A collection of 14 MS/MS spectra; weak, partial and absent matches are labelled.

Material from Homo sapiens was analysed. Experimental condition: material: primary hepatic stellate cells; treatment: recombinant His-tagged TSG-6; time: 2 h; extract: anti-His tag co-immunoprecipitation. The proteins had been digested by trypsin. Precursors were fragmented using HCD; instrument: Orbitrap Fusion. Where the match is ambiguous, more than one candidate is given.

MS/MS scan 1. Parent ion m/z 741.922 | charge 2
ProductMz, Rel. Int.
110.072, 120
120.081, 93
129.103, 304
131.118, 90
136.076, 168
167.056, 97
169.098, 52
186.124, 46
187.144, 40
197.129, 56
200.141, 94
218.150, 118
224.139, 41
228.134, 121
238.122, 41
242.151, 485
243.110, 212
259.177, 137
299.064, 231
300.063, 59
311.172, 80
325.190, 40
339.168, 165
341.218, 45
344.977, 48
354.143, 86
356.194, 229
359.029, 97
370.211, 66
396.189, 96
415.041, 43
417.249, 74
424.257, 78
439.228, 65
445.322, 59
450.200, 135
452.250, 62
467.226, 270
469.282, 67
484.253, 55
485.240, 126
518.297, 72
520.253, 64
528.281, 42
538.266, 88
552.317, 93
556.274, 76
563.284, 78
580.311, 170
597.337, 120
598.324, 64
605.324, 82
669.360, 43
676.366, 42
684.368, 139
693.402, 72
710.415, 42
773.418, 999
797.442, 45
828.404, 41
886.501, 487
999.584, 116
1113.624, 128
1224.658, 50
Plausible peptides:
1. GALQNIIPASTGAAKA: firm, 99%
Calculated mass: 1481.8202 Da; Measured neutral mass: 1481.829 Da; Peptide ends: one end was not made by the enzyme
Ion assignments: y9 773.418 | y10 886.501 | b3 242.151 | b5-17 467.226 | LQN internal 356.194 | QN internal 243.110 | b6-17 580.311 | y12 1113.624 | PASTGA internal 485.240 | NI internal 228.134 | b6 597.337 | y2 218.150 | y11 999.584 | y2-18 200.141 | y7 605.324 | y5 417.249 | b7-17 693.402 | y6 518.297 | b4 370.211 | b5 484.253 | PA internal 169.098 | y13-17 1224.658 | NII internal 341.218 | y8 676.366 | b7 710.415 | b3-18 224.139

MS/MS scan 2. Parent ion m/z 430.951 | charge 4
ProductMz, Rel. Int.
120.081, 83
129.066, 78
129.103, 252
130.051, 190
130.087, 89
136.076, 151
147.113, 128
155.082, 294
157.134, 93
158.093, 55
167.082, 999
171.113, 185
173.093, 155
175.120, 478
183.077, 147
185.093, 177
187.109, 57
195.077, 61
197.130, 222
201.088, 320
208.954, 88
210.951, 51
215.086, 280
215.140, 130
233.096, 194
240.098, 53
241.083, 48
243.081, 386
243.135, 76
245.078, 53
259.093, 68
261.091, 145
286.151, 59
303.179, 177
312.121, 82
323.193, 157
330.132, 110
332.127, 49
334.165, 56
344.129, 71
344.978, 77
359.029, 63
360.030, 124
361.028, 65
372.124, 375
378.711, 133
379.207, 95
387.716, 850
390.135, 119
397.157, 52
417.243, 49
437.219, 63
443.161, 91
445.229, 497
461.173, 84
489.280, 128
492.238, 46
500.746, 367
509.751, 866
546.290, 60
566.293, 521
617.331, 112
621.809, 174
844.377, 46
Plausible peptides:
1. EMEAELEDERK[+58.0055]QR: fair, 75%
Measured neutral mass: 1719.775 Da
Ion assignments: y7^2 509.751 | y5^2 387.716 | y8^2 566.293 | y6^2 445.229 | y1 175.120 | b2-18 243.081 | b3-18 372.124 | y7-18^2 500.746 | EA internal 201.088 | a2 233.096 | y2 303.179 | y9-18^2 621.809 | y4^2 323.193 | EA-28 internal 173.093 | EA-18 internal 183.077 | b2 261.091 | y5-18^2 378.711 | EL-28 internal 215.140 | y3 489.280 | b3 390.135 | EAE internal 330.132 | y5-17^2 379.207 | b4-18 443.161 | b4 461.173 | EAE-18 internal 312.121 | EL internal 243.135 | y2-17 286.151 | y1-17 158.093 | ED internal 245.078 | MEA internal 332.127

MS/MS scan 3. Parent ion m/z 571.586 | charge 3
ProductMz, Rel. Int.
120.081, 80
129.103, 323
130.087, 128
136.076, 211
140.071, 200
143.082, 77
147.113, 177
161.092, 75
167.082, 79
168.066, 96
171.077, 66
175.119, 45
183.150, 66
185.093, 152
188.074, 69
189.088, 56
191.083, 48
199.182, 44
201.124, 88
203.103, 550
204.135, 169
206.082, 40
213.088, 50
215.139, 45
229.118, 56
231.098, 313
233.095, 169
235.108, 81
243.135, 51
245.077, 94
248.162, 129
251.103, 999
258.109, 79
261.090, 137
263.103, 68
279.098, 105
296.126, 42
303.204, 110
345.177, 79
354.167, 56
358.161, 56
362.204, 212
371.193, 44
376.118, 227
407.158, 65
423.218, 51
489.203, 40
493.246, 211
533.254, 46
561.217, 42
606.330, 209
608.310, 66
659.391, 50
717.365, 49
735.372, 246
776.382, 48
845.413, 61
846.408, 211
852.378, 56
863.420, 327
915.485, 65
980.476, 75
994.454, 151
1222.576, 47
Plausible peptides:
1. TEMEDLMSSK[+27.9949]DDVGK: tentative, 45%
2. TEMEDLMSS[+27.9949]KDDVGK: tentative, 40%
Too few site-determining ions to place the modification firmly.
Measured neutral mass: 1711.736 Da
Ion assignments for the first candidate: a2 203.103 | y8 863.420 | y1-18 129.103 | b2 231.098 | MED internal 376.118 | y1 147.113 | y2 204.135 | y9 994.454 | y1-17 130.087 | y3 303.204 | y6^2 345.177 | EDL internal 358.161 | b2-18 213.088 | y7 776.382 | y11 1222.576 | y5 533.254 | MEDL internal 489.203

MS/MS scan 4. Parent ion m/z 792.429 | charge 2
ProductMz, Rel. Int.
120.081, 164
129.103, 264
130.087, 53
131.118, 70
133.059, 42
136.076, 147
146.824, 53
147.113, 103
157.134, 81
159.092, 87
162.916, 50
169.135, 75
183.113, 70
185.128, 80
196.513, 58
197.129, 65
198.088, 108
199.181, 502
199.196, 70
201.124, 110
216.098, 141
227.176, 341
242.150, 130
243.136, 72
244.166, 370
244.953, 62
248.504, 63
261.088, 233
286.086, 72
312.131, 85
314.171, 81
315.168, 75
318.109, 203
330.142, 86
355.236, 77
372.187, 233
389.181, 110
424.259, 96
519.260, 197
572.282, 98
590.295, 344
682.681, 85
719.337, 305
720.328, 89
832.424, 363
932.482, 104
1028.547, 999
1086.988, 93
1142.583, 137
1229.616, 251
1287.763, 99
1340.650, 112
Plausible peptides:
1. LLQSNPVLEAFGN[-17.0265]AK: tentative, 55%
Measured neutral mass: 1582.843 Da
Ion assignments: y10 1028.547 | a2 199.181 | y8 832.424 | y6 590.295 | b2 227.176 | y7 719.337 | y1-18 129.103 | y12 1229.616 | y4 372.187 | y5 519.260 | imm(F) 120.081 | QS internal 216.098 | y11 1142.583 | LQ internal 242.150 | y13-17 1340.650 | y2-17 201.124 | QS-18 internal 198.088 | y1 147.113 | b4-18 424.259 | QSN internal 330.142 | QSN-18 internal 312.131 | LEA internal 314.171 | b3 355.236 | y3 315.168 | PV-28 internal 169.135 | LE internal 243.136 | PV internal 197.129 | y1-17 130.087

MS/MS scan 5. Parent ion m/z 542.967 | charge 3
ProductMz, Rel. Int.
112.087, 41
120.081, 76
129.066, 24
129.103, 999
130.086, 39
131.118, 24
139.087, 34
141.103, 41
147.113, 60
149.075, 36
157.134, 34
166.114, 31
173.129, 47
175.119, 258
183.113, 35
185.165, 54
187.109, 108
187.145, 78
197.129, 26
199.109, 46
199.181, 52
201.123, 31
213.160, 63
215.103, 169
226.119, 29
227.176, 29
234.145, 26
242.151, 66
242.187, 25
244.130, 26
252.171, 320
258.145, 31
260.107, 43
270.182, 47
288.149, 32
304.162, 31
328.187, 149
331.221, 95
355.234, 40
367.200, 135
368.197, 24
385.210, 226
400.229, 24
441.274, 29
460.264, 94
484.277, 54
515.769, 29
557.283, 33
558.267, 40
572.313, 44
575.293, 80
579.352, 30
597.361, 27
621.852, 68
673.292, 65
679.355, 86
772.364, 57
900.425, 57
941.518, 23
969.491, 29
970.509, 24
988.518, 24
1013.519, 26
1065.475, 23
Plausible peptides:
1. [+27.9949]-LKDVLLQVDDERR: fair, 80%
2. LK[+27.9949]DVLLQVDDERR: speculative, 10%
Too few site-determining ions to place the modification firmly.
Measured neutral mass: 1625.879 Da
Ion assignments for the first candidate: b2-18 252.171 | y1 175.119 | b3 385.210 | DV internal 215.103 | DVL internal 328.187 | b3-18 367.200 | DV-28 internal 187.109 | y2 331.221 | y3 460.264 | y11^2 679.355 | y4 575.293 | LQ internal 242.151 | y5-17 673.292 | VL internal 213.160 | y7-17 900.425 | y6-17 772.364 | b4 484.277 | VL-28 internal 185.165 | LL-28 internal 199.181 | b2 270.182 | y9^2 572.313 | imm(R-17) 112.087 | LLQ internal 355.234 | y4-17 558.267 | y4-18 557.283 | y4^2 288.149 | y2^2 166.114 | b5-18 579.352 | LL internal 227.176 | y8^2 515.769 | DVLL internal 441.274 | b5 597.361 | KD internal 244.130 | a2 242.187

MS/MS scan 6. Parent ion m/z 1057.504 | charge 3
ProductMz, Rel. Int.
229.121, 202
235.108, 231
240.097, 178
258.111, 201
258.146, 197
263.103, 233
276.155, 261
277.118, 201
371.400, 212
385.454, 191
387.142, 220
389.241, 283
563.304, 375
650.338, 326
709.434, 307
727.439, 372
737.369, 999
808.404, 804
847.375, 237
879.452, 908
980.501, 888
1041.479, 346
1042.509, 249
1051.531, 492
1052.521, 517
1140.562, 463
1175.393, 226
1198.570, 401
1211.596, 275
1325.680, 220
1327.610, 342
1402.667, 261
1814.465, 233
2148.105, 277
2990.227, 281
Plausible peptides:
1. DIKEKLC[+47.9847]YVALDFEQEM[+15.9949]ATAASSSSLEK: fair, 75%
Measured neutral mass: 3169.490 Da
Ion assignments: y7 737.369 | y9 879.452 | y10 980.501 | y8 808.404 | y11 1051.531 | b9 1140.562 | y12 1198.570 | y5 563.304 | b6 727.439 | b8 1041.479 | y13 1327.610 | y6 650.338 | b6-18 709.434 | y3 389.241 | b10 1211.596 | y2 276.155 | DF internal 263.103 | DF-28 internal 235.108 | b2 229.121 | EQ internal 258.111 | FE internal 277.118 | y2-18 258.146 | EQ-18 internal 240.097

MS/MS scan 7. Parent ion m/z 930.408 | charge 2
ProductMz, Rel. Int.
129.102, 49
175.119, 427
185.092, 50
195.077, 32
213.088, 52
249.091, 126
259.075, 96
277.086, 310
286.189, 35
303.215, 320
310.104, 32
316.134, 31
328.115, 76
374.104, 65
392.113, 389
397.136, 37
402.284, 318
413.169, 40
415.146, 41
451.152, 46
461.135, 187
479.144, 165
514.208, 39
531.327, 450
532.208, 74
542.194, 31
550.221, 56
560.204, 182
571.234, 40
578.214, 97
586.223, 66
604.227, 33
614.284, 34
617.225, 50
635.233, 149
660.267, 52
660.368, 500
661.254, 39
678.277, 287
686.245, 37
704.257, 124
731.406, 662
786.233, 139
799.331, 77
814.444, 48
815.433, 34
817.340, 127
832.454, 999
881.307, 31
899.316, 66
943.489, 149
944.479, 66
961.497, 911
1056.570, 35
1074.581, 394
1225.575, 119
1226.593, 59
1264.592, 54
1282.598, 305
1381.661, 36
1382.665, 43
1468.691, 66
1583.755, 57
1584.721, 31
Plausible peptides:
1. M[+15.9949]EDSVGC[+47.9847]LETAEEVKR: good, 90%
Calculated mass: 1858.7925 Da; Measured neutral mass: 1858.801 Da
Ion assignments: y7 832.454 | y8 961.497 | y6 731.406 | y5 660.368 | y4 531.327 | y1 175.119 | y9 1074.581 | b3 392.113 | y2 303.215 | y3 402.284 | b2 277.086 | y11 1282.598 | b4-18 461.135 | b5-18 560.204 | b4 479.144 | y8-18 943.489 | b6 635.233 | b7 786.233 | a2 249.091 | y10 1225.575 | b5 578.214 | b2-18 259.075 | b3-64 328.115 | b8 899.316 | y13 1468.691 | y8-17 944.479 | b3-18 374.104 | a5 550.221 | y11-18 1264.592 | b2-64 213.088 | b6-18 617.225 | y7-18 814.444 | a4 451.152 | y12+i 1382.665 | b4-64 415.146 | b6-64 571.234 | y12 1381.661 | y9-18 1056.570 | y2-17 286.189 | y7-17 815.433 | b8-18 881.307

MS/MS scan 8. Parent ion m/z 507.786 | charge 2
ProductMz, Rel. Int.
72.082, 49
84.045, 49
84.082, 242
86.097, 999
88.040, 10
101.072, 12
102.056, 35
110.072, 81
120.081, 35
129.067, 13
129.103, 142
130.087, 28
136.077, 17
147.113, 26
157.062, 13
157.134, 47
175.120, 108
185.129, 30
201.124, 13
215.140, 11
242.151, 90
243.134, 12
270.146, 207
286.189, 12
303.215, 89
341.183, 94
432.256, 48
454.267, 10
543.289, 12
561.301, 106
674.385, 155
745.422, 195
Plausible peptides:
1. [+27.9949]-GALALEEKR: good, 85%
Calculated mass: 1013.5506 Da; Measured neutral mass: 1013.557 Da
Ion assignments: imm(L/I) 86.097 | imm(K-17) 84.082 | b3 270.146 | y6 745.422 | y5 674.385 | y1 175.120 | y4 561.301 | b4 341.183 | a3 242.151 | y2 303.215 | imm(E-18) 84.045 | y3 432.256 | AL-28 internal 157.134 | imm(E) 102.056 | AL internal 185.129 | b2 157.062 | a2 129.067 | LE internal 243.134 | y2-17 286.189 | y4-18 543.289 | LE-28 internal 215.140 | b5 454.267

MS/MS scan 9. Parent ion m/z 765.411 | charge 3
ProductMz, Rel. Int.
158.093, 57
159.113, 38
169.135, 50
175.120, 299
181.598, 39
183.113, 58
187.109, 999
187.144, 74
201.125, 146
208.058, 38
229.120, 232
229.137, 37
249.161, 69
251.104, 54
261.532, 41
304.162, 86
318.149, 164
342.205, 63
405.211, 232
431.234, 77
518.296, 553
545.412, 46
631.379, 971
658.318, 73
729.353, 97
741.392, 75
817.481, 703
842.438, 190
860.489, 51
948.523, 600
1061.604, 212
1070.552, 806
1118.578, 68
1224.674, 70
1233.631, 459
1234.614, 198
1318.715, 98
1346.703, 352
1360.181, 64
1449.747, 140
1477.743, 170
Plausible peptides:
1. LDLAGRDLTDYLMK[+58.0055]ILTER: fair, 75%
Measured neutral mass: 2293.211 Da
Ion assignments: y5 631.379 | b10 1070.552 | y6 817.481 | y7 948.523 | y4 518.296 | b12 1346.703 | y1 175.120 | y3 405.211 | b2 229.120 | y8 1061.604 | b13 1477.743 | MK[+58.0055] internal 318.149 | a2 201.125 | a13 1449.747 | a12 1318.715 | y2 304.162 | LMK[+58.0055] internal 431.234 | b7 741.392 | y9 1224.674 | b3 342.205 | y1-17 158.093

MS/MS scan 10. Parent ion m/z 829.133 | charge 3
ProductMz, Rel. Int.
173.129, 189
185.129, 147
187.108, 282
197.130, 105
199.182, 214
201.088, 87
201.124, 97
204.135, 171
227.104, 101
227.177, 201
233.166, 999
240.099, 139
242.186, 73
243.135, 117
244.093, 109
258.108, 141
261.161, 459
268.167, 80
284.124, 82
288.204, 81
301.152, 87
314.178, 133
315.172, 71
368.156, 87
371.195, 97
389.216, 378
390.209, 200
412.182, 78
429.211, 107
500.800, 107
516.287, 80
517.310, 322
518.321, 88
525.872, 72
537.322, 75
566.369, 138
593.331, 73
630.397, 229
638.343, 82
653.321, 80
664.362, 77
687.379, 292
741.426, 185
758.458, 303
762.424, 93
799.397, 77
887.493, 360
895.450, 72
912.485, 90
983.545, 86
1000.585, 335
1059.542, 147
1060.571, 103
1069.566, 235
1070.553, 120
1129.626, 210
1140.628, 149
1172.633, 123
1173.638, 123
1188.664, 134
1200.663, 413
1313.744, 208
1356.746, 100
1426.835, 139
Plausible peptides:
1. FLEQQNK[+58.0055]ILLAELEQLKGQGK: fair, 70%
Measured neutral mass: 2484.377 Da
Ion assignments: a2 233.166 | b2 261.161 | y11 1200.663 | y4 389.216 | y8 887.493 | y9 1000.585 | y5 517.310 | y7 758.458 | y2-17 187.108 | y6 630.397 | IL-28 internal 199.182 | y10 1129.626 | y12 1313.744 | IL internal 227.177 | b3 390.209 | y7-17 741.426 | y2 204.135 | b8 1059.542 | LA internal 185.129 | EQ internal 258.108 | y13 1426.835 | EQ-18 internal 240.099 | b9 1172.633 | b9+i 1173.638 | LE internal 243.135 | QNK[+58.0055] internal 429.211 | y9^2 500.800 | b11 1356.746 | LEQ internal 371.195 | AE internal 201.088 | NK[+58.0055] internal 301.152 | y9-17 983.545 | LK internal 242.186 | y3-17 315.172

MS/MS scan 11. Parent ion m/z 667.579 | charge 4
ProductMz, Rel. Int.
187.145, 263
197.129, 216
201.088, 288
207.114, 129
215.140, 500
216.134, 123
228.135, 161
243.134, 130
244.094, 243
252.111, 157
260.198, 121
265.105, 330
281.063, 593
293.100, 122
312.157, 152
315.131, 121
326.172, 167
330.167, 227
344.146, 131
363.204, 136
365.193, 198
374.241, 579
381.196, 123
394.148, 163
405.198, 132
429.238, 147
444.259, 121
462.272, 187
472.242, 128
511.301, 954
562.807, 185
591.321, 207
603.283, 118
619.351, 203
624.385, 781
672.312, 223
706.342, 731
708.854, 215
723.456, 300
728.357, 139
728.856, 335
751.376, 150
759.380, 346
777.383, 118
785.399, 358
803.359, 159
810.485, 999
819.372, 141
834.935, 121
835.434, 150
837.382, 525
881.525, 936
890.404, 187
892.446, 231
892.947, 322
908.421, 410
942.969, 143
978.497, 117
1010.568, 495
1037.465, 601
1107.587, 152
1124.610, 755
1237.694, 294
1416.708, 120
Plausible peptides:
1. FSKVEDMAELTC[+47.9847]LNEASVLHNLR: speculative, 30%
Measured neutral mass: 2666.287 Da
Ion assignments: b6 706.342 | b9 1037.465 | b7 837.382 | b8 908.421 | y13^2 759.380 | y12^2 708.854 | b5 591.321 | LHN internal 365.193 | b4 462.272 | b8-18 890.404 | b7-18 819.372 | b3 363.204 | VED internal 344.146 | a2 207.114 | KVED internal 472.242 | NEA internal 315.131 | b4-18 444.259 | y12 1416.708

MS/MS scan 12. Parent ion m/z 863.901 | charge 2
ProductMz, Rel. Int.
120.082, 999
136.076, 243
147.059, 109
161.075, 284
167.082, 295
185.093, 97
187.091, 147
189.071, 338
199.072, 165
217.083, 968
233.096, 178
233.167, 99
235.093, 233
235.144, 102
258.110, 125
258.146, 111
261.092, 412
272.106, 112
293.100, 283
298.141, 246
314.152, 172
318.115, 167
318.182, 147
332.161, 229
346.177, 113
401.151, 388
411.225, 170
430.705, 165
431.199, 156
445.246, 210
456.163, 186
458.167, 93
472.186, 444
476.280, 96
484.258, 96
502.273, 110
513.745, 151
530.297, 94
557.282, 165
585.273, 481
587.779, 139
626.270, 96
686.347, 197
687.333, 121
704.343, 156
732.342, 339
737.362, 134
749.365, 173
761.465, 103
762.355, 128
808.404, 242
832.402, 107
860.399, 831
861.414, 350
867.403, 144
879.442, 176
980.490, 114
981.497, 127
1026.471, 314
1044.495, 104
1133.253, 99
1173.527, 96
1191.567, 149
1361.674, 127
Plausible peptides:
1. C[+71.0371]PEALFQPSFLGMES: firm, 99%
Calculated mass: 1725.7742 Da; Measured neutral mass: 1725.787 Da; Peptide ends: one end was not made by the enzyme
Ion assignments: imm(F) 120.082 | y2-18 217.083 | b7 860.399 | b5 585.273 | b4 472.186 | ME internal 261.092 | b3 401.151 | b6 732.342 | GM internal 189.071 | b9-18 1026.471 | PS-18 internal 167.082 | GM-28 internal 161.075 | PEA internal 298.141 | y2 235.093 | PSF internal 332.161 | PSFL internal 445.246 | ME-28 internal 233.096 | PSF-18 internal 314.152 | PEAL internal 411.225 | GME internal 318.115 | a5 557.282 | LGME internal 431.199 | a6 704.343 | b10 1191.567 | FLG internal 318.182 | y8 867.403 | b12 1361.674 | b2 272.106 | a1 147.059 | a7 832.402 | b9 1044.495 | PS internal 185.093 | b10-18 1173.527

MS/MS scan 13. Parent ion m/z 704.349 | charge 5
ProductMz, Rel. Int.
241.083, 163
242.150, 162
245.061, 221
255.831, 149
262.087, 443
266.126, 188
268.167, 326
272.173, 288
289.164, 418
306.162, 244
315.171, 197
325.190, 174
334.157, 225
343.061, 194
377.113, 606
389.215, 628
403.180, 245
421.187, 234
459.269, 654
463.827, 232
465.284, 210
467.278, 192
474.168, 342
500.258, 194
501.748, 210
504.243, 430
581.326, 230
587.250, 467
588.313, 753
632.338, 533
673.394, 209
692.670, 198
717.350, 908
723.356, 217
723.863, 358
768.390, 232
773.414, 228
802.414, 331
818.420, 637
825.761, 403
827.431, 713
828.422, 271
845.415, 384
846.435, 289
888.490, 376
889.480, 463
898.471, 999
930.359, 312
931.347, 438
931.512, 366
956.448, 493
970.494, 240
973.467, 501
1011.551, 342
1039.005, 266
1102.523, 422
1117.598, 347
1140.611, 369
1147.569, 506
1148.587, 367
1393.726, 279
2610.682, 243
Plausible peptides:
1. NM[+15.9949]DPLNDN[+0.9840]IATLLHQSSDKFVSELWKDVDR: tentative, 45%
2. NM[+15.9949]DPLNDNIATLLHQ[+0.9840]SSDKFVSELWKDVDR: speculative, 20%
3. NM[+15.9949]DPLN[+0.9840]DNIATLLHQSSDKFVSELWKDVDR: speculative, 15%
4. NM[+15.9949]DPLNDNIATLLHQSSDKFVSELWKDVDR as its M+1 isotope: speculative, 5%
Measured neutral mass: 3516.709 Da
Ion assignments for the first candidate: y6 818.420 | y3 389.215 | b3 377.113 | y5 632.338 | y9 1147.569 | b5 587.250 | b2 262.087 | b8 931.347 | y4 504.243 | b15-18^2 845.415 | y7 931.512 | b4 474.168 | y11 1393.726 | b2-17 245.061 | TLLH internal 465.284 | y17^3 692.670 | PLN internal 325.190

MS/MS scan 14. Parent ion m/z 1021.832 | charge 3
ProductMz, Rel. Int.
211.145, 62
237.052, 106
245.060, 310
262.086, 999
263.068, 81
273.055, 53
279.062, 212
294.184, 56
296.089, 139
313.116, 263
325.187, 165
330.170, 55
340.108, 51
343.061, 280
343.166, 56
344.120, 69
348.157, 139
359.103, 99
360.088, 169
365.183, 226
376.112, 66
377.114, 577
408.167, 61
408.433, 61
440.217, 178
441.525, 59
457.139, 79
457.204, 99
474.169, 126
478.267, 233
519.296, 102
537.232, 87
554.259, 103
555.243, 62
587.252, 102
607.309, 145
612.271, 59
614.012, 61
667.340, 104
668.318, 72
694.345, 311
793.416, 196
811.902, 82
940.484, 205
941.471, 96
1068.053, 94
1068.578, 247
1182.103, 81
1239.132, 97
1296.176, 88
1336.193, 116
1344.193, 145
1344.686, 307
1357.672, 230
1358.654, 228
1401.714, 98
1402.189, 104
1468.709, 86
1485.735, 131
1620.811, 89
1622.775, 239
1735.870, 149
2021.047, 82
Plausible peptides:
1. NM[+15.9949]DPLNDNIATLLHQSSDKFVSELW[+31.9898]K: good, 90%
Calculated mass: 3062.4655 Da; Measured neutral mass: 3062.474 Da
Ion assignments: b2 262.086 | b3 377.114 | y5 694.345 | b2-17 245.060 | y23^2+i 1344.686 | b3-64 313.116 | y8 1068.578 | y13 1622.775 | y3 478.267 | y11 1357.672 | y2 365.183 | y7 940.484 | y6 793.416 | DPLN internal 440.217 | b3-17 360.088 | PLN internal 325.187 | y14 1735.870 | y4 607.309 | y23^2 1344.193 | y2-17 348.157 | y12 1485.735 | b4 474.169 | PLNDNI internal 667.340 | PLNDN internal 554.259 | b5 587.252 | LNDN internal 457.204 | b3-18 359.103 | y24^2 1401.714 | y21^2 1239.132 | y12-17 1468.709 | y13^2 811.902 | y17 2021.047 | y20^2 1182.103 | b4-17 457.139 | NDN internal 344.120 | PL internal 211.145 | SEL internal 330.170